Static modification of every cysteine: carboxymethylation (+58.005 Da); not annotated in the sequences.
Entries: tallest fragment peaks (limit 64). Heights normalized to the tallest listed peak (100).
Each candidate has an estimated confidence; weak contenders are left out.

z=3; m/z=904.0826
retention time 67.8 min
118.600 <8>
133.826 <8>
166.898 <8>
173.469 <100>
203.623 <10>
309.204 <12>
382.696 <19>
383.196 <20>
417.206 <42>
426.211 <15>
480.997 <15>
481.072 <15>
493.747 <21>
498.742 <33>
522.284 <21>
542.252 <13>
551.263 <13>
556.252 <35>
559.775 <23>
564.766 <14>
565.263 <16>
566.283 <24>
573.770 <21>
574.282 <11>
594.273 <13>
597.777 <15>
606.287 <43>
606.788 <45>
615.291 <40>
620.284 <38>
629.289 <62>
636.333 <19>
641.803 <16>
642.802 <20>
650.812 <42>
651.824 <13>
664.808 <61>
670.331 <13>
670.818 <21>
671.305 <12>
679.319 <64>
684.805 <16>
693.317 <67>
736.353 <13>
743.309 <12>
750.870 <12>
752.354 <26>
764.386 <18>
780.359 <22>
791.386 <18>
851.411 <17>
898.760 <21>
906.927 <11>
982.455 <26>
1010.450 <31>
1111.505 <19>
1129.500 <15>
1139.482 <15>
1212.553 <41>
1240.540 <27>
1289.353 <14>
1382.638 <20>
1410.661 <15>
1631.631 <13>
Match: RVEHNQSYS[+27.9949]QAGITETEWTSGSSK
Assignment confidence: medium, 65%
Assignments:
382.696	b6++
417.206	b7-H2O++
426.211	b7++
498.742	b8-H2O++
522.284	b4
556.252	y10++
565.263	b9++
566.283	y6
597.777	y11-H2O++
606.788	y11++
620.284	b10-H2O++
629.289	b10++
636.333	b5
664.808	b11++
684.805	b12-NH3++
693.317	b12++
752.354	y7
764.386	b6
791.386	y15++
851.411	b7
906.927	b16-NH3++
982.455	y9
1111.505	y10
1129.500	b9
1212.553	y11
1240.540	b10-NH3
1382.638	y13

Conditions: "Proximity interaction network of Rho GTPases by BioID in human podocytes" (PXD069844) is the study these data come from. Origin (species): Homo sapiens. The sample: material: immortalized podocytes, streptavidin pulldown; treatment: BioID bait Rac1; genotype: nucleotide-free mutant. Digestion of the proteins employed trypsin. Instrument used: Orbitrap Fusion.